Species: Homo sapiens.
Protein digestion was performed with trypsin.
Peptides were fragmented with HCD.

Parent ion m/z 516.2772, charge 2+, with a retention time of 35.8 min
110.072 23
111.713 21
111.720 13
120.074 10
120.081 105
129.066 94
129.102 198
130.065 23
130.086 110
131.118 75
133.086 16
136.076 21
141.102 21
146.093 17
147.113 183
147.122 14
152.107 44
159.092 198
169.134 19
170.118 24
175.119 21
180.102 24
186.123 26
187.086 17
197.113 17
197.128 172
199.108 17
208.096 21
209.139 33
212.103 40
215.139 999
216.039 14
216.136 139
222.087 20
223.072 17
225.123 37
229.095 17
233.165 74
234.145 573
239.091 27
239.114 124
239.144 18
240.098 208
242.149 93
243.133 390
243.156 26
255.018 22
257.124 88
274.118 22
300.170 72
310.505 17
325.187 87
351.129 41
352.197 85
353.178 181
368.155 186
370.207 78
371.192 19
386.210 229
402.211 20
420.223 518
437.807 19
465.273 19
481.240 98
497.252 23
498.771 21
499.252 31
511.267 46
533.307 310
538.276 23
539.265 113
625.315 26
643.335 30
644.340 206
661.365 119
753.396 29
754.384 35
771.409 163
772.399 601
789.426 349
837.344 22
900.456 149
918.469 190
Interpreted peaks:
- 147.113: y1 +K
- 234.145: y2 +S
- 420.223: y3 +W
- 533.307: y4 +L
- 661.365: y5 +Q
- 789.426: y6 +Q
- 918.469: y7 +Q(deam)
- 243.133: b2 +LQ(deam)
- 371.192: b3 +Q
- 499.252: b4 +Q
- 129.102: y1-H2O
- 130.086: y1-NH3
- 216.136: y2-H2O
- 402.211: y3-H2O
- 644.340: y5-NH3
- 771.409: y6-H2O
- 772.399: y6-NH3
- 386.210: y6-H2O^2
- 900.456: y7-H2O
- 225.123: b2-H2O
- 353.178: b3-H2O
- 481.240: b4-H2O
- 215.139: a2
- 242.149: QL internal
- 257.124: QQ internal
- 274.118: WS internal
- 300.170: LW internal
- 370.207: QQL internal
- 159.092: imm(W)
Proposed sequence: LQ(deam)QQLWSK
Confidence: confident
Modified residues: deamidation on Q2
Chemical formula: C47H74N12O14
Calculated mass: 1030.5447 Da
Matched intensity: 73%
Bond coverage: 7 of 7
Order not fixed by the main ion series: none